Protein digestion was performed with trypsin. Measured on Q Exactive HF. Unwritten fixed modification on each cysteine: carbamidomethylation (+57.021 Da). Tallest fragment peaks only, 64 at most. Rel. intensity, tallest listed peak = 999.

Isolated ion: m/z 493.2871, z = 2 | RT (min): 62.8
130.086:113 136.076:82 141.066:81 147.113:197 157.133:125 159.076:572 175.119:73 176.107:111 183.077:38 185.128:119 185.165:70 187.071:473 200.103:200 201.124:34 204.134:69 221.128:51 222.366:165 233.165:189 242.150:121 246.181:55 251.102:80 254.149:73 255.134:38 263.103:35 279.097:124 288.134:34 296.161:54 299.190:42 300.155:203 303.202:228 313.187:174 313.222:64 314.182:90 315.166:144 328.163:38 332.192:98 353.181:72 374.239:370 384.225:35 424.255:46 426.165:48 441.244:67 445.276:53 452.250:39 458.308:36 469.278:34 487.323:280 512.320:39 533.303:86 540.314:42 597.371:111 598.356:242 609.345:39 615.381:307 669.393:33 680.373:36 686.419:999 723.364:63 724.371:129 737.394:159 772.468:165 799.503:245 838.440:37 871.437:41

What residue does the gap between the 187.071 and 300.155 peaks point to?
Peak-to-peak difference 113.084; matches leucine or isoleucine (L/I), residue mass 113.084.

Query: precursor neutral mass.
Neutral mass: 984.560 Da; formula: (m/z − 1.00728) × 2.

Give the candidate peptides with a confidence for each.
  DALAQIAGVK | 99%

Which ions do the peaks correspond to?
147.11  y1 +K
246.18  y2 +V
303.20  y3 +G
374.24  y4 +A
487.32  y5 +I
615.38  y6 +Q
686.42  y7 +A
799.50  y8 +L
187.07  b2 +DA
300.16  b3 +L
130.09  y1-NH3
598.36  y6-NH3
669.39  y7-NH3
353.18  b4-H2O
723.36  b8-NH3
159.08  a2
157.13  internal-AL-CO
185.13  internal-AL
200.10  internal-AQ
242.15  internal-QI
313.19  internal-LAQ
384.23  internal-ALAQ

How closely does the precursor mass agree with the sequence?
Calculated m/z 493.2875 implies an error of -0.8 ppm.

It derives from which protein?
Enoyl reductase (ER) domain-containing protein (KK1_022433, A0A151TP14), residues 141 to 150.

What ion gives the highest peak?
m/z 686.419: y7, the last 7 residues (AQIAGVK), charge 1+.

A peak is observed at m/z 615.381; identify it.
m/z 615.381 is y6: the last 6 residues (QIAGVK), charge 1+.